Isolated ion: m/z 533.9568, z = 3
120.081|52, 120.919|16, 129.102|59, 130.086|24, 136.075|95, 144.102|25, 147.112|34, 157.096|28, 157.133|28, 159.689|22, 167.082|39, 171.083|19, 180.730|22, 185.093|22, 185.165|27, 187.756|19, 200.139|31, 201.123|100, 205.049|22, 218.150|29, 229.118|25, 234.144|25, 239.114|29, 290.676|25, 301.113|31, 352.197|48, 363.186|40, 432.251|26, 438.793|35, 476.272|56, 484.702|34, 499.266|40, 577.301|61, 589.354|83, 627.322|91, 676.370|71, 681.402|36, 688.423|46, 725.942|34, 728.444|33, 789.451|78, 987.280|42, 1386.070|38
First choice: THLFQPSLVLDMAK
Estimated probability: 0.99
Modifications: none | Theoretical neutral mass: 1598.8490 Da | Precursor error: -0.3 ppm | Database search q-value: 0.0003 | Species: Mus musculus | Precursor neutral mass: 1598.849 Da
Assignments: 201.123 y2-17; 627.322 b5; 789.451 y7; 676.370 y6; 577.301 y5; 129.102 y1-18; 120.081 Imm-F; 352.197 b3; 499.266 b4; 147.112 y1; 200.139 y2-18; 239.114 b2; 218.150 y2; 130.086 y1-17

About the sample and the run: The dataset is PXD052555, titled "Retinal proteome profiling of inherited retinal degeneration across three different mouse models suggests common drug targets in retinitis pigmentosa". The sample originates from Mus musculus. Recorded for this sample: material: retina; genotype: wild type; health: healthy; time: postnatal day 38; setting: dark rearing to postnatal day 28, then cyclic light rearing for 9 days; sex: male. The enzyme used for digestion was trypsin. Instrument used: Q Exactive. Fragmentation used: HCD.